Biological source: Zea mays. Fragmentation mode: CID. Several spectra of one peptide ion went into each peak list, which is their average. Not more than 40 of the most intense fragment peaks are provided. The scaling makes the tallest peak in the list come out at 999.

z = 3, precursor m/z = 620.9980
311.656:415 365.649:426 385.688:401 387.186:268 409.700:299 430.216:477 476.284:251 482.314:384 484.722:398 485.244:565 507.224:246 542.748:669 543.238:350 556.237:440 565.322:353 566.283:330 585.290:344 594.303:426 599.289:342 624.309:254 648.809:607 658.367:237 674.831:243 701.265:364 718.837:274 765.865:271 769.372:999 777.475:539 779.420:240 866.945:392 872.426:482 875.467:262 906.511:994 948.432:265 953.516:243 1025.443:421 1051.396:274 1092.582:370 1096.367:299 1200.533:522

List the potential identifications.
HAYLHFWELVASFIK
Conf.: confident
Alternative assignments: n/a

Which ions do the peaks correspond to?
- y(5), 565.32
- y(7), 777.48
- y(8), 906.51
- y(9), 1092.58
- b(4), 485.24
- b(5)^2, 311.66
- b(6), 769.37
- b(8)^2, 542.75
- b(9)^2, 599.29
- b(10)^2, 648.81
- y(4)-H2O, 476.28
- b(12)-H2O^2, 718.84